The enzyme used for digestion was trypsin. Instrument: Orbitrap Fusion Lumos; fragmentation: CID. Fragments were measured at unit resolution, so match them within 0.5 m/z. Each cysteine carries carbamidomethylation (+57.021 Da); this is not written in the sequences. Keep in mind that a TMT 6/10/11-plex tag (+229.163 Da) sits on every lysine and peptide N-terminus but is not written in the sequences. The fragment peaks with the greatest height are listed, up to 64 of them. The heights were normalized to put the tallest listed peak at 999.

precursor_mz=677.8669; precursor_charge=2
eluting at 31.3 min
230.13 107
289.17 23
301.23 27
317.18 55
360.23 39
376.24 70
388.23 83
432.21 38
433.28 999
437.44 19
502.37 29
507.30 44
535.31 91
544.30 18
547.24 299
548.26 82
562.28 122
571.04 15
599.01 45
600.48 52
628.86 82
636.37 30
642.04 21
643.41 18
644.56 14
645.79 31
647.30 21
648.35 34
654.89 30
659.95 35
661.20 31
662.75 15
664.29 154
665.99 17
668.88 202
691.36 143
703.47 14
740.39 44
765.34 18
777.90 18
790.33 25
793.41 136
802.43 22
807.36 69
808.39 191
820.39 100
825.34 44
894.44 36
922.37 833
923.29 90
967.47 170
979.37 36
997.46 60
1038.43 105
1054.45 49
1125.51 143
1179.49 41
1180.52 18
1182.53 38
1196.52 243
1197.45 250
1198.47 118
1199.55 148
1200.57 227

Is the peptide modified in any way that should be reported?
No, nothing to report.

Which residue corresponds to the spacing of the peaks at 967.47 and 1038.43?
The spacing comes out at 70.96. That corresponds to alanine (A), residue mass 71.04.

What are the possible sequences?
1. SAFEEEGK | 99%

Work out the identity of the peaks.
376.24 is y1, 433.28 is y2, 562.28 is y3, 691.36 is y4, 820.39 is y5, 967.47 is y6, 1038.43 is y7, 317.18 is b1, 388.23 is b2, 535.31 is b3, 664.29 is b4, 793.41 is b5, 922.37 is b6, 979.37 is b7, 544.30 is y3-H2O, 802.43 is y5-H2O, 647.30 is b4-NH3, 289.17 is a1, 360.23 is a2, 507.30 is a3, 636.37 is a4, 894.44 is a6, 668.88 is parent-H2O++, 923.29 is b6 M+1

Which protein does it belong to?
Rab3 GTPase-activating protein catalytic subunit (RAB3GAP1, Q15042), residues 348 to 355.

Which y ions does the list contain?
y1, y2, y3, y4, y5, y6 and y7.